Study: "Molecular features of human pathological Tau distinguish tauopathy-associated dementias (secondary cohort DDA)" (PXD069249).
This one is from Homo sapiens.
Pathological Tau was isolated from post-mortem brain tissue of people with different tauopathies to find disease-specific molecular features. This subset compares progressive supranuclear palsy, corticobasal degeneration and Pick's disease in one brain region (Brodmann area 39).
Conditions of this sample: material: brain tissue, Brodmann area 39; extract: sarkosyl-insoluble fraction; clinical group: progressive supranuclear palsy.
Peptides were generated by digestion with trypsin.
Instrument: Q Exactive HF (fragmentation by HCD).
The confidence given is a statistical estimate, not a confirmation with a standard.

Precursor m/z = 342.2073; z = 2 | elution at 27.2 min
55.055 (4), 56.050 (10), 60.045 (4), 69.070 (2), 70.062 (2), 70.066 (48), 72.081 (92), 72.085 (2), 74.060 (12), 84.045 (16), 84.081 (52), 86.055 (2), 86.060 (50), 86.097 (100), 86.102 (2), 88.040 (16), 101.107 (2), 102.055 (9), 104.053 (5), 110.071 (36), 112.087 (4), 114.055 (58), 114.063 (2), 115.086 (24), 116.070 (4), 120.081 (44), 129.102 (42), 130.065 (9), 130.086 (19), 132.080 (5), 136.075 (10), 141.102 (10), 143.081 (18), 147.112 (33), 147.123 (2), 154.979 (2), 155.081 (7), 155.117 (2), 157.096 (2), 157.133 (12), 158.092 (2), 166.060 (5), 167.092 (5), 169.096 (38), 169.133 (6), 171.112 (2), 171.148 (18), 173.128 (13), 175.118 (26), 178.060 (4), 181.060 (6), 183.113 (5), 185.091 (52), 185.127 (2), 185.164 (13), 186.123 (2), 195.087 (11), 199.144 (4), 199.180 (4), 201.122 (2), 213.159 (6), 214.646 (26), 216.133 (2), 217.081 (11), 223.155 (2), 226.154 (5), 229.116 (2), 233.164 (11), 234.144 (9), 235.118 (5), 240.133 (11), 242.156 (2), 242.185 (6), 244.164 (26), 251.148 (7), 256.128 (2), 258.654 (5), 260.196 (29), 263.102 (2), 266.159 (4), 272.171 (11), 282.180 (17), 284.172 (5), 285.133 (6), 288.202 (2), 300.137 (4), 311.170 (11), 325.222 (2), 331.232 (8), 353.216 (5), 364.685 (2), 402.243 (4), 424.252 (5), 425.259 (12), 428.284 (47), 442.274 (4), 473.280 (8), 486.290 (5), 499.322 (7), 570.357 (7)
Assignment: [+42.0106]-AAAPALK
Match confidence: 99%
Formula: C31H54N8O9 | Mass error: -1.9 ppm | Share of listed intensity explained: 47% | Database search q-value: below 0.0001 | Taxon: Homo sapiens | Precursor neutral mass: 682.400 Da
Matched peaks: {"86.10": "L/I immonium", "114.06": "b1", "185.09": "b2", "84.08": "K-NH3 immonium", "86.06": "a1", "70.07": "P immonium", "428.28": "y4", "129.10": "y1-H2O", "147.11": "y1", "260.20": "y2", "214.65": "y4^2+", "130.09": "y1-NH3", "282.18": "PAL internal", "240.13": "AAP internal", "311.17": "AAPA internal", "331.23": "y3", "570.36": "y6", "499.32": "y5", "242.19": "y2-H2O", "353.22": "APAL internal", "256.13": "b3", "157.10": "a2", "101.11": "K immonium"}